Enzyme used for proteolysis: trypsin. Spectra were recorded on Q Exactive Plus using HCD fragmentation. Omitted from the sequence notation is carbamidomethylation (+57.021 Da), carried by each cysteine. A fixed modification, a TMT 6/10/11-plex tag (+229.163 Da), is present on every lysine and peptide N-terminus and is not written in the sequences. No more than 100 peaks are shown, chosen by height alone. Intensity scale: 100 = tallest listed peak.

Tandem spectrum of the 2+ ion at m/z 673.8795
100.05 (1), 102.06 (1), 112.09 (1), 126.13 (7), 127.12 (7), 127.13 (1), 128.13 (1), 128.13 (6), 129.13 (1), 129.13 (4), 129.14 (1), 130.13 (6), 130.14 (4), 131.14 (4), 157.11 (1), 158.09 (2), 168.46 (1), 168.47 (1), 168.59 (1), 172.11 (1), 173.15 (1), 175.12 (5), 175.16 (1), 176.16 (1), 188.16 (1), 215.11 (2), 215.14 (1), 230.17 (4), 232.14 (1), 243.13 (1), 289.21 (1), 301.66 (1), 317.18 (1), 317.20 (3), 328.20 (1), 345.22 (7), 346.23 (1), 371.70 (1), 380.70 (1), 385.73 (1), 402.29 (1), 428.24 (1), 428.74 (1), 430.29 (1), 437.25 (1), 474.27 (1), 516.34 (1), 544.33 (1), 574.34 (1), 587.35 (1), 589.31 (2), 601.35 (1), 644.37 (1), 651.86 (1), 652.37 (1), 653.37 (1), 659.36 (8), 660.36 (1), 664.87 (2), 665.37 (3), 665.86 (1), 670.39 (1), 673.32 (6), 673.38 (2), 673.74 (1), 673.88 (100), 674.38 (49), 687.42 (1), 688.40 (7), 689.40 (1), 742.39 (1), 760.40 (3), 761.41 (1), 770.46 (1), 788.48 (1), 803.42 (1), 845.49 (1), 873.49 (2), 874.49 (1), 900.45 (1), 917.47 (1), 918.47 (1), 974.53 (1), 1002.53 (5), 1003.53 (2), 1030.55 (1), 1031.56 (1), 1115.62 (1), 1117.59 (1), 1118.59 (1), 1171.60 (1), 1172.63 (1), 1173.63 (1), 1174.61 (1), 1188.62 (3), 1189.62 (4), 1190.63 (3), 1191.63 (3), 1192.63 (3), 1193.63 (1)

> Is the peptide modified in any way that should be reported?
No, nothing to report.

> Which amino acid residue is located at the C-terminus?
Arginine (R)

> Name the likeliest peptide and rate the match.
SLNDTIEIGR (99%)

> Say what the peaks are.
175.12: y1, 232.14: y2, 345.22: y3, 474.27: y4, 587.35: y5, 688.40: y6, 803.42: y7, 917.47: y8, 1030.55: y9, 317.20: b1, 430.29: b2, 544.33: b3, 659.36: b4, 760.40: b5, 873.49: b6, 1002.53: b7, 1115.62: b8, 1172.63: b9, 157.11: y1-H2O, 158.09: y1-NH3, 215.11: y2-NH3, 328.20: y3-NH3, 670.39: y6-H2O, 900.45: y8-NH3, 742.39: b5-H2O, 289.21: a1, 402.29: a2, 516.34: a3, 845.49: a6, 974.53: a7, 664.87: precursor-H2O²⁺, 665.37: precursor-NH3²⁺, 673.88: precursor²⁺, 215.14: TI internal, 243.13: IE internal, 102.06: immonium E, 112.09: immonium R-NH3, 230.17: whole tag, 126.13: reporter, 127.12: reporter, 127.13: reporter, 128.13: reporter, 128.13: reporter, 129.13: reporter, 129.13: reporter, 129.14: reporter, 130.13: reporter, 130.14: reporter, 131.14: reporter, 346.23: y3 13C, 660.36: b4 13C, 674.38: precursor²⁺ 13C, 689.40: y6 13C, 761.41: b5 13C, 874.49: b6 13C, 918.47: y8 13C, 1003.53: b7 13C, 1031.56: y9 13C, 1173.63: b9 13C

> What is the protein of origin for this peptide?
Elongation factor Ts (tsf, A0A6P1ZKE4), residues 283 to 292.

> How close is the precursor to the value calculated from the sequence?
Calc. m/z 673.8775, error +3.0 ppm.

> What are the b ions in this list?
b1, b2, b3, b4, b5, b6, b7, b8 and b9.

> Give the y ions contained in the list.
y1, y2, y3, y4, y5, y6, y7, y8 and y9.